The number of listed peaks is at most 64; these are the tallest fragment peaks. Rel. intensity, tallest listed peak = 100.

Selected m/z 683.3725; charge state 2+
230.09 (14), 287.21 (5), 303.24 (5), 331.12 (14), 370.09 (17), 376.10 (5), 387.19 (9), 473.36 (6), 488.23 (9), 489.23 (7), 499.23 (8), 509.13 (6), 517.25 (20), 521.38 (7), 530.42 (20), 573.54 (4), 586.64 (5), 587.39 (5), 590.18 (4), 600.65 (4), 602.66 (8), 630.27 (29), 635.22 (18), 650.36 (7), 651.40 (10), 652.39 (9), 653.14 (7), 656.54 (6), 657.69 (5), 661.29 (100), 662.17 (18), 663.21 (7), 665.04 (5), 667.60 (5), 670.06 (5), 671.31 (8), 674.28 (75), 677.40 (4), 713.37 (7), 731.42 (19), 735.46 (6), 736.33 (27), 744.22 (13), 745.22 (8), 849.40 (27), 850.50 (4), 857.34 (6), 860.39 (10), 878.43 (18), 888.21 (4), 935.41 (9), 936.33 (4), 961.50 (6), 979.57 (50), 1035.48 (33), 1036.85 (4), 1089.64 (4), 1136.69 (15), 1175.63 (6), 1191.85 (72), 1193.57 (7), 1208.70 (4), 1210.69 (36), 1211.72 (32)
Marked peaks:
mz,ion
674.28,precursor-H2O++
979.57,b6+
1035.48,y8+
630.27,b3+
736.33,y6+
849.40,y7+
517.25,b2+
731.42,b4+
635.22,y5+
878.43,b5+
370.09,y3-NH3+
331.12,b1+
860.39,b5-H2O+
488.23,y4+
387.19,y3+
499.23,b2-H2O+
713.37,b4-H2O+
961.50,b6-H2O+
303.24,a1+
Peptide: [+229.1629]-TWITFTPDR
Probability correct: 0.99
Elemental formula: C61[13C]4H97N14[15N]O17 | Mass error: +1.0 ppm | Explained intensity: 43% | Backbone bonds with an ion: 6 of 8 | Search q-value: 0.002 | Protein's organism: Paratrimastix pyriformis | Precursor neutral mass: 1364.730 Da | Termini: one end was not made by the enzyme | Residues the ladder does not order: P7-R9

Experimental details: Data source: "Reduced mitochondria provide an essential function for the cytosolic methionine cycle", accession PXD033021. Species sampled: Paratrimastix pyriformis. Experimental condition: material: cells; tmt channels: differential centrifugation subcellular fractions (LOPIT). The proteins were cleaved with trypsin. Mass spectrometer Orbitrap Fusion, fragmentation CID. Fragment tolerance: 0.5 m/z.